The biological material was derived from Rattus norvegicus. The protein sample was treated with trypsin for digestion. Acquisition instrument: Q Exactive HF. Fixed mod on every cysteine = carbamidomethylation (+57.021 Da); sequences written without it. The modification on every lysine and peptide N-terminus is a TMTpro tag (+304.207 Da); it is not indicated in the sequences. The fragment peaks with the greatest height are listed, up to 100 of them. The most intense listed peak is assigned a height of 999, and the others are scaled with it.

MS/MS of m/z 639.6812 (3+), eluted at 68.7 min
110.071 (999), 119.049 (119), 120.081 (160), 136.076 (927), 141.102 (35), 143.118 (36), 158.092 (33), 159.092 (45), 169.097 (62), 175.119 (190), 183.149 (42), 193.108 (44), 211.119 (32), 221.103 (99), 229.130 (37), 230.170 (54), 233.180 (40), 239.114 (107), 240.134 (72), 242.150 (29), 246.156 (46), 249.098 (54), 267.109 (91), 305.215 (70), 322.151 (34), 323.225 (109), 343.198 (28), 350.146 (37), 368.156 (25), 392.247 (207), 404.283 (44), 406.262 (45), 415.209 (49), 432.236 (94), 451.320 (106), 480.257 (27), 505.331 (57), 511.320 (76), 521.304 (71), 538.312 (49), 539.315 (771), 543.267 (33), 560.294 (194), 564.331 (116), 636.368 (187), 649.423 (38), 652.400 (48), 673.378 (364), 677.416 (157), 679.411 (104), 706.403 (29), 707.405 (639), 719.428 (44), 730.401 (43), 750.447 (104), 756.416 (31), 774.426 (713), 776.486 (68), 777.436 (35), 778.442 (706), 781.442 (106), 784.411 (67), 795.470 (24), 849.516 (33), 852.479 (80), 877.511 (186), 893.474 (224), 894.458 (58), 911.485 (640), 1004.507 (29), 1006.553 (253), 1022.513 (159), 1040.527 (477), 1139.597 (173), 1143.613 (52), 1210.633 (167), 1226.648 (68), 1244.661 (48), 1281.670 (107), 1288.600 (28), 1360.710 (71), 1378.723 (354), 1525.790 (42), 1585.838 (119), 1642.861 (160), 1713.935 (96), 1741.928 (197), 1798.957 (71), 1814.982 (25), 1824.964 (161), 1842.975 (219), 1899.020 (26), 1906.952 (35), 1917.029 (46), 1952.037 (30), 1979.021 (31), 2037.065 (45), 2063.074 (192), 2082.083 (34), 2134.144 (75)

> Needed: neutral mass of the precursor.
Take the m/z, subtract 1.00728, multiply what remains by 3, and you get 1916.022 Da.

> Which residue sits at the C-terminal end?
Arginine (R).

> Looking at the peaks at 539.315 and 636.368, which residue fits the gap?
The spacing comes out at 97.053. That corresponds to proline (P), residue mass 97.053.

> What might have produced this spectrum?
SFPAAVEHTIQWAR - 99%

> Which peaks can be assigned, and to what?
110.071 (Imm-H); 120.081 (Imm-F); 141.102 (PA-CO internal); 158.092 (y(1)-NH3+); 159.092 (Imm-W); 169.097 (PA internal); 175.119 (y(1)+); 211.119 (HT-CO internal); 221.103 (HT-H2O internal); 229.130 (y(2)-NH3+); 239.114 (HT internal); 240.134 (PAA internal); 242.150 (IQ internal); 246.156 (y(2)+); 249.098 (EH-H2O internal); 267.109 (EH internal); 305.215 (tag ion); 343.198 (TIQ internal); 350.146 (EHT-H2O internal); 368.156 (EHT internal); 392.247 (b(1)+); 415.209 (y(3)-NH3+); 432.236 (y(3)+); 480.257 (HTIQ internal); 511.320 (a(2)+); 521.304 (b(2)-H2O+); 539.315 (b(2)+); 543.267 (y(4)-NH3+); 560.294 (y(4)+); 636.368 (b(3)+); 673.378 (y(5)+); 679.411 (a(4)+); 707.405 (b(4)+); 750.447 (a(5)+); 756.416 (y(6)-H2O+); 774.426 (y(6)+); 778.442 (b(5)+); 849.516 (a(6)+); 877.511 (b(6)+); 893.474 (y(7)-H2O+); 894.458 (y(7)-NH3+); 911.485 (y(7)+); 1006.553 (b(7)+); 1022.513 (y(8)-H2O+); 1040.527 (y(8)+); 1139.597 (y(9)+); 1143.613 (b(8)+); 1210.633 (y(10)+); 1226.648 (b(9)-H2O+); 1244.661 (b(9)+); 1281.670 (y(11)+); 1360.710 (y(12)-H2O+); 1378.723 (y(12)+); 1525.790 (y(13)+); 1917.029 (precursor+)

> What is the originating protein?
Ubiquitin-like modifier activating enzyme 6 (Uba6, A0ABK0LTY5), residues 893 to 906.

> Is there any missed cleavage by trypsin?
Missed cleavages: none.